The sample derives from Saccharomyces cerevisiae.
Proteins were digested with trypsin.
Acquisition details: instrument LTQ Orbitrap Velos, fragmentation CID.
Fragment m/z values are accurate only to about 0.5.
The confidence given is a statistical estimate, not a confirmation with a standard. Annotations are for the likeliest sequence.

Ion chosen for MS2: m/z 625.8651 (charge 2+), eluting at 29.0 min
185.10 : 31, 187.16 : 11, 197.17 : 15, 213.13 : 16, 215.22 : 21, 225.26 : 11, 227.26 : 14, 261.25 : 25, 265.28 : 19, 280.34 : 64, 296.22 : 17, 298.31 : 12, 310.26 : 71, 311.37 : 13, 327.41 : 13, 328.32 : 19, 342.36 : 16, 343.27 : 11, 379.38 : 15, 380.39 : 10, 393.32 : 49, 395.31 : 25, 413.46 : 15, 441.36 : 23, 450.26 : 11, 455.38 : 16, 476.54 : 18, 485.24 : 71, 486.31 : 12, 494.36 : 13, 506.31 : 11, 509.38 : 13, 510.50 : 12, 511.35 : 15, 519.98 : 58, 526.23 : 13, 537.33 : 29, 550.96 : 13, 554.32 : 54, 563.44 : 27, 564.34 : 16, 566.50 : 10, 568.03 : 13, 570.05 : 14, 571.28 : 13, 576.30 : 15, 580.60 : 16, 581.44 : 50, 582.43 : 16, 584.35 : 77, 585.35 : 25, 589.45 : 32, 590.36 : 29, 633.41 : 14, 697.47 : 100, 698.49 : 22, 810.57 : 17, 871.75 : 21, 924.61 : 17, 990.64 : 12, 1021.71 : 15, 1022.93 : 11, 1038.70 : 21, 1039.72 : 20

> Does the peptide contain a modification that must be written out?
The answer is no.

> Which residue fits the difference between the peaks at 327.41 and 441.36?
Here the gap is 113.95, a match for asparagine (N) with its residue mass of 114.04.

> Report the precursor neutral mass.
1249.716 Da [(m/z − 1.00728) × 2].

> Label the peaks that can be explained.
y2 +NK = 261.25, y4 +SH = 485.24, y5 +V = 584.35, y6 +I = 697.47, y7 +L = 810.57, y8 +N = 924.61, y9 +N = 1038.70, y9++ = 519.98, b2 +VL = 213.13, b3 +N = 327.41, b4 +N = 441.36, b5 +L = 554.32, b9 = 990.64, b3-NH3 = 310.26, b5-NH3 = 537.33, a2 = 185.10, y4 13C = 486.31, y5 13C = 585.35, y6 13C = 698.49

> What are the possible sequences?
VLNNLIVSHNK
How sure: very high, 99%
Runners-up: n/a

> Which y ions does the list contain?
y2, y4, y5, y6, y7, y8 and y9.

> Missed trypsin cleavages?
The peptide contains none.

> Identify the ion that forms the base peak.
That peak, m/z 697.47, is y6: the last 6 residues (IVSHNK), charge 1+.

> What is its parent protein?
Transcriptional activator/repressor MOT3 (MOT3, P54785), residues 480 to 490.